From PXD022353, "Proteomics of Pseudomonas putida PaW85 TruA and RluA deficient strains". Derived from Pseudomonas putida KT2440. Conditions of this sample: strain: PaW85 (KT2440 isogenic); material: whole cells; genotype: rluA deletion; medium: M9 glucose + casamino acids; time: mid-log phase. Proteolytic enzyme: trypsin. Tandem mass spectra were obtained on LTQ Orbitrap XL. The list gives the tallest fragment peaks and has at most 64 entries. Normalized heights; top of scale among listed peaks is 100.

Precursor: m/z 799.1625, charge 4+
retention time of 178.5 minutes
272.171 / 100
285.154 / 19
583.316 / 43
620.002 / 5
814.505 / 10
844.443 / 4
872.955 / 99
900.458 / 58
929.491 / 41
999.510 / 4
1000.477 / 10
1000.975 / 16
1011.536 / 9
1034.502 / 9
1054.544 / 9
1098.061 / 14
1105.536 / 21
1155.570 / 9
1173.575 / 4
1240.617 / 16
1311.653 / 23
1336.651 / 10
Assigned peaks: 844.44 is y15++, 872.96 is y16++, 929.49 is y17++, 620.00 is y17+++, 1054.54 is y19++, 1098.06 is y20++, 900.46 is b8+, 999.51 is b9+, 1173.58 is b11+, 1336.65 is b12+, 1000.98 is b19++, 1155.57 is b11-H2O+
Peptide: VRLTN[-17.0265]GFEVSSYIGGEGHNLQEHSVVLIR (35%); alternatively something else (65%)
Precursor neutral mass: 3192.621 Da